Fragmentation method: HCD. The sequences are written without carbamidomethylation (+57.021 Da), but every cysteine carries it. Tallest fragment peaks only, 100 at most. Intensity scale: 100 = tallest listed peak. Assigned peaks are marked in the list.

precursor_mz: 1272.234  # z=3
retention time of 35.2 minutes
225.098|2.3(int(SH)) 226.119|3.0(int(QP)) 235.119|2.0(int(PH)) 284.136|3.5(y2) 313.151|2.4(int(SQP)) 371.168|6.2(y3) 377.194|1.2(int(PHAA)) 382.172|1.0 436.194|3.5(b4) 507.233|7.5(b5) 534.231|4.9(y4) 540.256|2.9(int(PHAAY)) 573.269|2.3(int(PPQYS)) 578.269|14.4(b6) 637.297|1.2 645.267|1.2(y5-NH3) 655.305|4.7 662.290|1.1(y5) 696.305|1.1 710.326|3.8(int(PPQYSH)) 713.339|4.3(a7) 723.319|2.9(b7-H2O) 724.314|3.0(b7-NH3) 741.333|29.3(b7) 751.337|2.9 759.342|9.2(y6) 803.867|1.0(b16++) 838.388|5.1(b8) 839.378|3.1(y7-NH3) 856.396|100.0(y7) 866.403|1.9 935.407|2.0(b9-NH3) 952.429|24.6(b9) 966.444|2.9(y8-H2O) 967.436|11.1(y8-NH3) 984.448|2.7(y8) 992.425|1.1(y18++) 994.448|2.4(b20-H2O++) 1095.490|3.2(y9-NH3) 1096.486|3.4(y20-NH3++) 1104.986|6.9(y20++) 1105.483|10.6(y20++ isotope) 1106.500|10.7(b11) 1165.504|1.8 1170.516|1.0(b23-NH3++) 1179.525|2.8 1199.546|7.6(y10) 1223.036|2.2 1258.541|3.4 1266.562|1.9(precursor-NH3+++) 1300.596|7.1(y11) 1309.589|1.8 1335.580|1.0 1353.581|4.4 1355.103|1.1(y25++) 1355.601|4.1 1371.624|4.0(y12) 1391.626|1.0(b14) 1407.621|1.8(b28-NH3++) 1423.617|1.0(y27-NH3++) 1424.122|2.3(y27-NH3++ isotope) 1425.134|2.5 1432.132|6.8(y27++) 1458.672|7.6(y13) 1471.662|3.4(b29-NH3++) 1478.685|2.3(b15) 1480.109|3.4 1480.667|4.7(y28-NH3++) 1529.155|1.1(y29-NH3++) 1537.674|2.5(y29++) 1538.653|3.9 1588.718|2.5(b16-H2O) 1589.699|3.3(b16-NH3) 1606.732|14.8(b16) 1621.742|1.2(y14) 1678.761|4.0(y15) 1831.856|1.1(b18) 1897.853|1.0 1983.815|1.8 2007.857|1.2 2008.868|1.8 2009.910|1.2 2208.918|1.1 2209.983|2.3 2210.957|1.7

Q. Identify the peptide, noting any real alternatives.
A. SNPHAAYPNPGPSTSQPQSSMGYSATSQQPPQYSHQ (confidence 99%)

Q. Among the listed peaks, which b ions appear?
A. b4, b5, b6, b7, b8, b9, b11, b14, b15, b16 and b18.

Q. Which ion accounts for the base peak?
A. At m/z 856.396 the ion is y7, which denotes the last 7 residues (PPQYSHQ), charge 1+.

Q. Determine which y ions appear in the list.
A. y2, y3, y4, y5, y6, y7, y8, y10, y11, y12, y13, y14, y15, y18, y20, y25, y27 and y29.